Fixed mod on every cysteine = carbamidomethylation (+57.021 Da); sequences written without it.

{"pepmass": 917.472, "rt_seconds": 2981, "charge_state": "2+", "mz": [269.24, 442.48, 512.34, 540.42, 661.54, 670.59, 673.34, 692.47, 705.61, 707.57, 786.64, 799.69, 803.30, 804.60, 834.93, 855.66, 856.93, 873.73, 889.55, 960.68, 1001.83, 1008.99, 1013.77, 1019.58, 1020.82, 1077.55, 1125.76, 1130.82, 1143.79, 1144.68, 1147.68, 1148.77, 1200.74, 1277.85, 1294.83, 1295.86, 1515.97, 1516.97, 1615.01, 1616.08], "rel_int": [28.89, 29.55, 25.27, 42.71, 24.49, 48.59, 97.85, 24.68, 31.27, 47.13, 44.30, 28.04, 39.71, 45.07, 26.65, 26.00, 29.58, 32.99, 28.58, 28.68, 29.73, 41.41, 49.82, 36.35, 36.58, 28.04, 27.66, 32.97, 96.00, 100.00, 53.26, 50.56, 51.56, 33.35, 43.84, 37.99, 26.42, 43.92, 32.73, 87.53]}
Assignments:
a6: 512.34
b6: 540.42
y8: 804.60
b10-NH3: 855.66
y11: 1019.58
b13-H2O: 1125.76
b13: 1143.79
y13: 1147.68
b14: 1200.74
y14: 1294.83
y14 M+1: 1295.86
b17: 1515.97
b18: 1615.01
Top hit: LGNAAIFGAGSAIGSDIVNS, probability 0.90
Elemental formula: C79H128N22O28
Monoisotopic mass: 1832.9268 Da
Share of listed intensity explained: 33%
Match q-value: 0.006
Protein match: LAS seventeen-binding protein 1 (LSB1, P53281)
Order not fixed by the main ion series: L1-I6, G8-A9, G10-A12, S15-I17, N19-S20

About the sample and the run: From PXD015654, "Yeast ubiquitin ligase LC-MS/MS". Organism: Saccharomyces cerevisiae. Conditions of this sample: material: cells; medium: synthetic complete medium (SILAC light/heavy); time: early logarithmic phase. Protein cleavage by trypsin. Fragmentation by CID; spectra measured on LTQ Orbitrap Velos. Fragment m/z values are accurate only to about 0.5.